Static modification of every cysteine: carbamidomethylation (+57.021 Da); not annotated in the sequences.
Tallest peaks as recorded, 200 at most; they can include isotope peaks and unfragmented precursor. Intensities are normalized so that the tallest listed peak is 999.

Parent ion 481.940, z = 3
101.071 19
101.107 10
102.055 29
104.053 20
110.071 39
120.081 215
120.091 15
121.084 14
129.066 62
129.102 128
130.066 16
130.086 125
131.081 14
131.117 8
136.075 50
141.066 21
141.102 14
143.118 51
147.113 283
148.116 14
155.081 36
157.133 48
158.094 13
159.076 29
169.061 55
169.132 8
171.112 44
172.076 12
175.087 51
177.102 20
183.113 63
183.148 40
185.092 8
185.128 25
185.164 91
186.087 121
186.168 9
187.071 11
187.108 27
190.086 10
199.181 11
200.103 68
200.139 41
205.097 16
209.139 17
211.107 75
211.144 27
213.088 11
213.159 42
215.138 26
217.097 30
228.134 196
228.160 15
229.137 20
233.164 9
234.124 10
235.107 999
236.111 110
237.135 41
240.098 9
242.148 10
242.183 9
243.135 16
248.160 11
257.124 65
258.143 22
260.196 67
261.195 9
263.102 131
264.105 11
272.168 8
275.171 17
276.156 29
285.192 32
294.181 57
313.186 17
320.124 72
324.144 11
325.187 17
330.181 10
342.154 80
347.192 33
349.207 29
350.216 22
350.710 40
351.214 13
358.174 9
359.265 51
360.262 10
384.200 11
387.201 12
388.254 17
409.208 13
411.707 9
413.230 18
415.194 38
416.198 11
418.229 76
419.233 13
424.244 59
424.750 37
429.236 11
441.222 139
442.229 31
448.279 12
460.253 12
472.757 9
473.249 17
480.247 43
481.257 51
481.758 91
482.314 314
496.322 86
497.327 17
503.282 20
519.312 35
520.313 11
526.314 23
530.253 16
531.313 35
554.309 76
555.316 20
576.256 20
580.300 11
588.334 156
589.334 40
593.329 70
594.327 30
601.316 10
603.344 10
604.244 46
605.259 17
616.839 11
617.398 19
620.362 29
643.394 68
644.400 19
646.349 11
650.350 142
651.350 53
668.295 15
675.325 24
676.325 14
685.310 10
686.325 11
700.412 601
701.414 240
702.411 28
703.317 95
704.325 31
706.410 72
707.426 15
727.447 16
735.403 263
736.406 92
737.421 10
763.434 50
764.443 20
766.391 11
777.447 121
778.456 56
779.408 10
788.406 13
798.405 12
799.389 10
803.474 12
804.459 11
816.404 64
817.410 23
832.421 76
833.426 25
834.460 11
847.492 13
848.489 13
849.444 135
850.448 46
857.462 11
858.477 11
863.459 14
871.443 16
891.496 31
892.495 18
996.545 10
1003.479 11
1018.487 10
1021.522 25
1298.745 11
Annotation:
m/z 147.113: y1 +K
m/z 248.160: y2 +T
m/z 349.207: y3 +T
m/z 448.279: y4 +V
m/z 519.312: y5 +A
m/z 620.362: y6 +T
m/z 863.459: y8 +NE
m/z 1021.522: y10 +SA
m/z 213.159: b2 +VL
m/z 996.545: b10
m/z 129.102: y1-18
m/z 130.086: y1-17
m/z 603.344: y6-17
m/z 185.164: a2
m/z 101.107: Imm-K
m/z 102.055: Imm-E
m/z 148.116: y1 isotope
m/z 186.168: a2 isotope
m/z 520.313: y5 isotope
Candidates, best first: {"VLPLSANETAVTTK": "strong, 90%"}
Cleavages seen: 9 of 13; Observed mass: 1442.798 Da; Order not fixed by the main ion series: V1-L2, P3-L4, S5-A6, N7-E8
Further peaks fit a co-eluting peptide: AGAIFDIQK, charge 2, m/z 481.77; its peaks: b2 129.066, b3 200.103, y2 275.171, b4 313.186, y3 388.254, b5 460.253, y4 503.282, y5 650.350, y6 763.434, y8 891.496

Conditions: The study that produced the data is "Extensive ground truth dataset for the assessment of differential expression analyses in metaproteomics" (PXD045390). Proteolytic enzyme: trypsin. Instrument: Orbitrap Exploris 480 (fragmentation by HCD).